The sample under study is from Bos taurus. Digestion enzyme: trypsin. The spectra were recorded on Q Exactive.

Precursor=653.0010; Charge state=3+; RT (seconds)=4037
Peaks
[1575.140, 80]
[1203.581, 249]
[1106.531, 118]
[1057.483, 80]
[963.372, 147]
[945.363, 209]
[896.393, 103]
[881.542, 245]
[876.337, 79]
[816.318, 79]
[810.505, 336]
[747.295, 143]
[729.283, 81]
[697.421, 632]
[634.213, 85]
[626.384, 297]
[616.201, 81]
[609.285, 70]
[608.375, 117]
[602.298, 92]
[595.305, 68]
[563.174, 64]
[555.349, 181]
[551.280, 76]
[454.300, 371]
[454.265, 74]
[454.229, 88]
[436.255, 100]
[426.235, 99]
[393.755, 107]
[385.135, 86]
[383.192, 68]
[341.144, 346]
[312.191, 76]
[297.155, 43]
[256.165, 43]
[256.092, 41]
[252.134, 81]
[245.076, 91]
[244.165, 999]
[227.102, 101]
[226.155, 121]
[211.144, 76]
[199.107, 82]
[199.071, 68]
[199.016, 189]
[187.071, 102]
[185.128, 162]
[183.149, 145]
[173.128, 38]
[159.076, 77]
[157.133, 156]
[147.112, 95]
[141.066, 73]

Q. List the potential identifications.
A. GTDEC[Carbamidomethyl]AIESIALAATPIPK
Certainty: 0.99

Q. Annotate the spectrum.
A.
y1: 147.112
y2: 244.165
y4: 454.300
y5: 555.349
y6: 626.384
y7: 697.421
y8: 810.505
y9: 881.542
b2: 159.076
b5: 563.174
b6: 634.213
b7: 747.295
b8: 876.337
b9: 963.372
y2-H2O: 226.155
y6-H2O: 608.375
b2-H2O: 141.066
b3-H2O: 256.092
b4-H2O: 385.135
b6-H2O: 616.201
b7-H2O: 729.283
b9-H2O: 945.363
internal-AI-CO: 157.133
internal-PI-CO: 183.149
internal-AI: 185.128
internal-TP: 199.107
internal-PI: 211.144
internal-DE: 245.076
internal-ALA: 256.165
internal-TPI: 312.191
Another precursor seems to contribute: DAIPENLPPLTADFAEDK/3 at m/z 652.66, with b2 187.071, y5 609.285, y8 896.393, y10 1106.531, y11 1203.581